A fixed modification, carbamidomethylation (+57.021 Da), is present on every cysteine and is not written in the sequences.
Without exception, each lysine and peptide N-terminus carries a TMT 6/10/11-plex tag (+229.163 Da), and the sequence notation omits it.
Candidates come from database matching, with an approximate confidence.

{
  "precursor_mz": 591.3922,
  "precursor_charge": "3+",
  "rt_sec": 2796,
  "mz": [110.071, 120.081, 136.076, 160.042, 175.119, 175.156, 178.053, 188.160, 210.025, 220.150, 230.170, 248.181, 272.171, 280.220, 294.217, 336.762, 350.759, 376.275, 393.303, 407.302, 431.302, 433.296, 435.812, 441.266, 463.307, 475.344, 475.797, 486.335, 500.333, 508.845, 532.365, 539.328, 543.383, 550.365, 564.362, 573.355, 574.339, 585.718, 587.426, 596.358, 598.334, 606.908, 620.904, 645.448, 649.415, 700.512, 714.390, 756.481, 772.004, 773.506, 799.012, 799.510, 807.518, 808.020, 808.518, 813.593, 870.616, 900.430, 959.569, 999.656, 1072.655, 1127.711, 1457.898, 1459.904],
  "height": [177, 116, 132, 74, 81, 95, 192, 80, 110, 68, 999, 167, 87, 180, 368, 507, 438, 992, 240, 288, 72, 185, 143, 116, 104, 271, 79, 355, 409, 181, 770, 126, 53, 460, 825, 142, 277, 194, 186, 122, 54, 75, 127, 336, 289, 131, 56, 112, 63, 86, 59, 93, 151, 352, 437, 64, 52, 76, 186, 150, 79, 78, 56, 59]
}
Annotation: whole tag at 230.170; b1^2 at 294.217; b2^2 at 350.759; y1 at 376.275; b3^2 at 407.302; b4^2 at 435.812; y2 at 475.344; b5^2 at 500.333; y3 at 532.365; b6^2 at 564.362; precursor-NH3^3 at 585.718; b1 at 587.426; b7^2 at 620.904; y4 at 645.448; b8^2 at 649.415; b2 at 700.512; y5-NH3 at 756.481; y5 at 773.506; b3 at 813.593; b4 at 870.616; y7 at 959.569; b5 at 999.656; y8 at 1072.655; b6 at 1127.711
Candidate peptides:
#1 KIIGEQLGVK (confidence 0.99)
Formula: C73[13C]12H149N16[15N]3O20
Precursor mass error: +0.4 ppm
Share of listed intensity explained: 55%

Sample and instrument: Digestion was done with trypsin.